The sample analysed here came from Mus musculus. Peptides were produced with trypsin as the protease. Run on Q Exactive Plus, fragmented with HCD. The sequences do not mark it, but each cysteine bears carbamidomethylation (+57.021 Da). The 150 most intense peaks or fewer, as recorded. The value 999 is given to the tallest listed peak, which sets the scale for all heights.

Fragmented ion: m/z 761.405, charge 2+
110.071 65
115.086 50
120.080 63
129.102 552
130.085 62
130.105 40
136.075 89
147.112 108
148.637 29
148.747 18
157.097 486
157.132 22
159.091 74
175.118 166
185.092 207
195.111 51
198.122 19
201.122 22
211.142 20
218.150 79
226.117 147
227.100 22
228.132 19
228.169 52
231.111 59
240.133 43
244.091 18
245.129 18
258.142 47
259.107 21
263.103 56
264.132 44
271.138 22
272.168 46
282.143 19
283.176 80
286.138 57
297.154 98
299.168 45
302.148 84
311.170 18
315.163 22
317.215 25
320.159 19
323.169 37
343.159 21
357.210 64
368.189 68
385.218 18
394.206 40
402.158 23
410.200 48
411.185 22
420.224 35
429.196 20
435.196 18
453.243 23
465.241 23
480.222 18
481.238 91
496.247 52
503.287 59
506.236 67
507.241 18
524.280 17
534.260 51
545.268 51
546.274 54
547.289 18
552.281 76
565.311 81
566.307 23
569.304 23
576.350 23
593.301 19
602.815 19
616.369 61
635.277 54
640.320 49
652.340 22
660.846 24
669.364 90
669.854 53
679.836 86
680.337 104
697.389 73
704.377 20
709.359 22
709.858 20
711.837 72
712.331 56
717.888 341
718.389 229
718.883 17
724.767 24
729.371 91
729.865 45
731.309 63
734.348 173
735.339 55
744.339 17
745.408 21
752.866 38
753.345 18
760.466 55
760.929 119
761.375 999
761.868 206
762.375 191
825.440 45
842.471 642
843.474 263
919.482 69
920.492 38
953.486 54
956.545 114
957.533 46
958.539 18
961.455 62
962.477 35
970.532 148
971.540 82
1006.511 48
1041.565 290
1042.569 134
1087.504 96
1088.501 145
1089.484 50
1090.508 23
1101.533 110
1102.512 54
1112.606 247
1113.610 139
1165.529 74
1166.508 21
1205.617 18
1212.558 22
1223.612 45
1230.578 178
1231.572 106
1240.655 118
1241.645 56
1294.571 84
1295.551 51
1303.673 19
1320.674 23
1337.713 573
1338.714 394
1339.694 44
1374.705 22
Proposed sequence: SPPQAAQPELSLQR
Estimated probability: 0.99
Could also be: nothing close
Bond coverage: 11 of 13; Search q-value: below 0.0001; Protein match: Receptor-type tyrosine-protein phosphatase-like N (Ptprn, Q60673); Neutral mass: 1520.795 Da
Peaks accounted for:
157.097: a2
175.118: y1
185.092: b2
195.111: int(PP)
198.122: int(PQ-CO)
201.122: int(LS)
226.117: int(PQ)
227.100: int(PE)
264.132: b3-H2O
271.138: int(QAA)
282.143: b3
297.154: int(PQA)
323.169: int(PPQ)
368.189: int(PQAA)
394.206: int(PPQA)
410.200: b4
453.243: a5
465.241: int(PPQAA)
481.238: b5
496.247: int(PQAAQ)
503.287: y4
524.280: a6
534.260: b6-H2O
552.281: b6
593.301: int(PPQAAQ)
616.369: y5
652.340: a7
660.846: y12-NH3++
669.364: y12++
680.337: b7
717.888: y13++
718.389: y13++ iso1
745.408: y6
825.440: y7-NH3
842.471: y7
843.474: y7 iso1
953.486: y8-NH3
970.532: y8
971.540: y8 iso1
1041.565: y9
1042.569: y9 iso1
1112.606: y10
1113.610: y10 iso1
1223.612: y11-NH3
1240.655: y11
1320.674: y12-NH3
1337.713: y12
1338.714: y12 iso1
Likely also present: VKEGM(ox)NIVEAMER [z=2] - b2 228.169, b3 357.210, y4 506.236, y5 635.277, y6 734.348, y10 1165.529, y11 1294.571